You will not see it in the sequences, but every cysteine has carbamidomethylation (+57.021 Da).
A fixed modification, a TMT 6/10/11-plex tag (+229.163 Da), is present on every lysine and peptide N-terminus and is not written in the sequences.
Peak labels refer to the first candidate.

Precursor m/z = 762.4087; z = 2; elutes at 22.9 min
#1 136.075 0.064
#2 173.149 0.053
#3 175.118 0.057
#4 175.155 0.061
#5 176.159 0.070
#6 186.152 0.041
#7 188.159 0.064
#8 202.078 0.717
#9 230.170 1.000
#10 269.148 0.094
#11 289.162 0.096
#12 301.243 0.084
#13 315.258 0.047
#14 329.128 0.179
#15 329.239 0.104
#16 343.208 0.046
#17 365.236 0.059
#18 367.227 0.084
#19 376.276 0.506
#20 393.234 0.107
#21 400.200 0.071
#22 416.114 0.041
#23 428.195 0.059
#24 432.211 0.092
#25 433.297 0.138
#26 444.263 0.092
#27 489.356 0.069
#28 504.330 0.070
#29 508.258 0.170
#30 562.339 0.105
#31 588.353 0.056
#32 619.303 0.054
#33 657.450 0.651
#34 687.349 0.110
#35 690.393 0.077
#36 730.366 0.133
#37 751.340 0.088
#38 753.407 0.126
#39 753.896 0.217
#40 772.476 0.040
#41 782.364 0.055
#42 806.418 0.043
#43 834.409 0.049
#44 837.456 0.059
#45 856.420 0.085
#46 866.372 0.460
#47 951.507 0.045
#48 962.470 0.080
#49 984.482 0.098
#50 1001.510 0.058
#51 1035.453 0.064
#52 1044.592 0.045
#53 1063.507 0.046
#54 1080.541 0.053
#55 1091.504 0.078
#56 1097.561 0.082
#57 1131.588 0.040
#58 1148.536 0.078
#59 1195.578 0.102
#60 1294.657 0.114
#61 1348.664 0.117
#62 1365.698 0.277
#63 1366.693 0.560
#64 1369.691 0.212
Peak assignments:
cleaved tag	230.170
a1	301.243
b1	329.239
y1	376.276
y2	433.297
b2	444.263
y3	562.339
b4	687.349
y4	690.393
prec-H2O++	753.407
prec-NH3++	753.896
a5	806.418
b5	834.409
y5	837.456
y6	951.507
b6	962.470
y7-NH3	1063.507
y7	1080.541
b7	1091.504
b8	1148.536
y8	1195.578
Sequence: VN(deam)ENFQEGK (prob. 99%)
PTMs: deamidation on N2
Calculated mass: 1522.8033 Da
Share of listed intensity explained: 36%
Bond coverage: 8 of 8
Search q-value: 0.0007
Order not shown by the fragments: none

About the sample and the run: The sample was prepared from Chryseobacterium sp. P567. The sample: strain: WX1; material: cells; time: 24 h; medium: doxycycline degradation medium. Proteins were cut into peptides with trypsin. Instrument: Orbitrap Exploris 480 (fragmentation by HCD).